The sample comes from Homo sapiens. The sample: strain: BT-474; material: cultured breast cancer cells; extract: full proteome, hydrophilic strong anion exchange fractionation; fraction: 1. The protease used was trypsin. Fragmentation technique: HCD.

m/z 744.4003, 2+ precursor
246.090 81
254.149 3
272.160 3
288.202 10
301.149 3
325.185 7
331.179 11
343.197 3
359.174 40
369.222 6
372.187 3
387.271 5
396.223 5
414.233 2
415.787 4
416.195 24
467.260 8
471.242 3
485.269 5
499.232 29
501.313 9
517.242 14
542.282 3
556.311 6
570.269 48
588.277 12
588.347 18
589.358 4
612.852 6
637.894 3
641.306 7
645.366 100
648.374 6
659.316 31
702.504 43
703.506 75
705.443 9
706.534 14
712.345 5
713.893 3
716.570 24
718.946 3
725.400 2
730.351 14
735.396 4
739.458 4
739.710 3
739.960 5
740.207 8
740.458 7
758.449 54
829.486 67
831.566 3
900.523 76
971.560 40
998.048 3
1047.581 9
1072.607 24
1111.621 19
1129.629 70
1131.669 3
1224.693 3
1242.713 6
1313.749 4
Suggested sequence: [Carbamyl]-MALGTAAALGSNVIR
How sure: 99%
Lower-ranked matches: none close
Formula: C62H110N20O20S
Error: -4.4 ppm
Matched intensity: 76%
Protein match: Melanophilin (MLPH, Q9BV36)
Protein positions: 285-299
Organism: Homo sapiens
Observed mass: 1486.786 Da
Stretches of unproven order: I14-R15
Labelled peaks: b2 246.090, int(LGT-H2O) 254.149, int(LGT) 272.160, y2 288.202, int(SNV) 301.149, a3 331.179, int(ALGT) 343.197, b3 359.174, int(LGSN) 372.187, y3 387.271, int(SNVI) 414.233, b4 416.195, b5-H2O 499.232, y4 501.313, b5 517.242, y12-H2O²⁺ 556.311, b6-H2O 570.269, b6 588.277, y5 588.347, y13-H2O²⁺ 612.852, b7-H2O 641.306, y6 645.366, y14-H2O²⁺ 648.374, b7 659.316, b8-H2O 712.345, b8 730.351, precursor-H2O²⁺ 735.396, y7 758.449, y8 829.486, y9 900.523, y10 971.560, y11 1072.607, y12-H2O 1111.621, y12 1129.629, y13-H2O 1224.693, y13 1242.713, y14 1313.749